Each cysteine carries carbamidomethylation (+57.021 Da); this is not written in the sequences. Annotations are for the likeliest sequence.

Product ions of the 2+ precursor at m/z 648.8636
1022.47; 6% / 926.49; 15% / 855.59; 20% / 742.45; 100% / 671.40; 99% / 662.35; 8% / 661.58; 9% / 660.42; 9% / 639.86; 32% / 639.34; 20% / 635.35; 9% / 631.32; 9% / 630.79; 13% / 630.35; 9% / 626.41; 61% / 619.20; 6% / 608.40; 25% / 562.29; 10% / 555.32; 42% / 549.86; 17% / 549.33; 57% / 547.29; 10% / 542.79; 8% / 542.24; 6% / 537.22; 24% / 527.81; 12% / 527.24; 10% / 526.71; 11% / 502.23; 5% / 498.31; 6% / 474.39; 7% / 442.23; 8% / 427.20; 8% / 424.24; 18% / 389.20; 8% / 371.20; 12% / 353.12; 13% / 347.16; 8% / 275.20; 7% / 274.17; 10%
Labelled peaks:
| m/z | ion |
|---|---|
| 347.16 | y3 |
| 353.12 | b3-H2O |
| 371.20 | b3 |
| 424.24 | b4-H2O |
| 442.23 | b4 |
| 527.24 | a5 |
| 527.81 | y10²⁺ |
| 555.32 | b5 |
| 608.40 | b6-H2O |
| 626.41 | b6 |
| 639.86 | prec-H2O²⁺ |
| 671.40 | y6 |
| 742.45 | y7 |
| 855.59 | y8 |
| 926.49 | y9 |
Suggested sequence: ELQALAPQVTAR
Conf.: almost certain, 99%
PTMs: none
Theoretical neutral mass: 1295.7197 Da
Precursor mass error: -5.5 ppm
Matched intensity: 62%
Cleavages seen: 6 of 11
Protein match: Phosphoglycerate mutase-like protein (AB1Y20_008019, A0AB34IVY0)
Residues: 21-32
Protein's organism: Prymnesium parvum
Measured neutral mass: 1295.713 Da

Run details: The sample comes from Prymnesium parvum. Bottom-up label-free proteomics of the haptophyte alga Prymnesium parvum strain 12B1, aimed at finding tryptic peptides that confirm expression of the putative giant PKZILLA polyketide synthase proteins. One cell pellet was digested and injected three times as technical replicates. Lyophilized cells lysed in urea/SDS buffer, sonicated, reduced (DTT), alkylated (IAA), trypsin digested; nanoLC C18 (150 mm) 183-min gradient, Orbitrap Fusion positive mode, data-dependent HCD with ion-trap MS2. Sample conditions: strain: 12B1; material: lyophilized cell pellet; extract: tryptic peptides (urea/SDS lysate). Digestion protease: trypsin. Instrument = Orbitrap Fusion; fragmentation = CID. Expect fragment mass errors of up to 0.5 m/z.